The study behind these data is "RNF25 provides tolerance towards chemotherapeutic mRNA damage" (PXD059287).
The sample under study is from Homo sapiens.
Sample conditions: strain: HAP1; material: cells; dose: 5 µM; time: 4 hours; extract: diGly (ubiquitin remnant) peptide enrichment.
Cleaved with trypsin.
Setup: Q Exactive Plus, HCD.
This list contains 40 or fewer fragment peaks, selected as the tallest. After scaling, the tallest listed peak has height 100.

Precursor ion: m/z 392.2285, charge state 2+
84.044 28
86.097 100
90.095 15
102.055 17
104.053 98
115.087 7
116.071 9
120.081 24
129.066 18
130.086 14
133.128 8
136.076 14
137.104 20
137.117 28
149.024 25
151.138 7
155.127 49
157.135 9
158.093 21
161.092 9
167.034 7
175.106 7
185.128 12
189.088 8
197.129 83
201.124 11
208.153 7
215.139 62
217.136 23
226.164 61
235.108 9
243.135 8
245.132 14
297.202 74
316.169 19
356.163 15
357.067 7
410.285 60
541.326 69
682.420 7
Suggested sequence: EIMLAAK(+8) [99%]
Molecular formula: C28[13C]6H62N6[15N]2O10S
Calculated monoisotopic mass: 782.4452 Da
Mass error: -3.5 ppm
Backbone bonds with an ion: 5 of 6
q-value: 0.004
Taxon: Homo sapiens
What each peak is:
84.044 28 Imm-E-H2O
86.097 100 Imm-L/I
90.095 15 ?
102.055 17 a1
104.053 98 Imm-M
115.087 7 ?
116.071 9 ?
120.081 24 ?
129.066 18 ?
130.086 14 ?
133.128 8 ?
136.076 14 ?
137.104 20 ?
137.117 28 y1-H2O
149.024 25 ?
151.138 7 ?
155.127 49 y1
157.135 9 int. LA-CO
158.093 21 ?
161.092 9 ?
167.034 7 ?
175.106 7 ?
185.128 12 int. LA
189.088 8 ?
197.129 83 ?
201.124 11 ?
208.153 7 y2-H2O
215.139 62 a2
217.136 23 int. IM-CO
226.164 61 y2
235.108 9 ?
243.135 8 b2
245.132 14 int. IM
297.202 74 y3
316.169 19 int. MLA
356.163 15 b3-H2O
357.067 7 ?
410.285 60 y4
541.326 69 y5
682.420 7 ?